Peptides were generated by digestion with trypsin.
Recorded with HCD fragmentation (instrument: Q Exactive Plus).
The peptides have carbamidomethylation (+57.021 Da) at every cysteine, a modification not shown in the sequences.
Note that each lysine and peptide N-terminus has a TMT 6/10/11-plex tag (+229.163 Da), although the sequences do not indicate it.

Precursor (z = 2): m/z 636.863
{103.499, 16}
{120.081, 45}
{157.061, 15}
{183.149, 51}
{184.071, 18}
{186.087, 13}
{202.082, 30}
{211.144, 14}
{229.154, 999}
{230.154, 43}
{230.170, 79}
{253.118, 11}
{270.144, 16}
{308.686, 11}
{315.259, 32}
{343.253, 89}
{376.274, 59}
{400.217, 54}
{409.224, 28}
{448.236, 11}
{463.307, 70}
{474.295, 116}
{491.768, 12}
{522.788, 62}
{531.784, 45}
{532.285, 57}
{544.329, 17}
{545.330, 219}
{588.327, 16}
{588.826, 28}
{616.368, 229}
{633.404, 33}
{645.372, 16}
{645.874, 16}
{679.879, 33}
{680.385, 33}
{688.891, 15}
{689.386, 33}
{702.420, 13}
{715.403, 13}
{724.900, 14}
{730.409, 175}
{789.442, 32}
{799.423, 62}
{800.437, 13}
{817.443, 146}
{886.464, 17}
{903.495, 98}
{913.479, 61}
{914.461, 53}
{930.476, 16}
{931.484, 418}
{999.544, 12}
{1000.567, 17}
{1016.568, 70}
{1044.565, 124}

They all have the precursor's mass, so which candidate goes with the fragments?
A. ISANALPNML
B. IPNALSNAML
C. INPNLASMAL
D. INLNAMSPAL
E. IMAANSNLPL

E, which is IMAANSNLPL. Series b and y, matched ions: 2 for A, 2 for B, 2 for C, 2 for D and 11 for E.

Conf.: 99%
Peak labels: 184.07 int. NS-H2O, 186.09 int. AN, 202.08 int. NS, 211.14 y2-H2O, 229.15 y2, 230.17 whole tag, 315.26 a1, 343.25 b1, 474.30 b2, 545.33 b3, 616.37 b4, 702.42 a5, 730.41 b5, 789.44 a6, 799.42 y8, 817.44 b6, 903.50 a7, 913.48 b7-H2O, 914.46 b7-NH3, 930.48 y9, 931.48 b7, 1016.57 a8, 1044.57 b8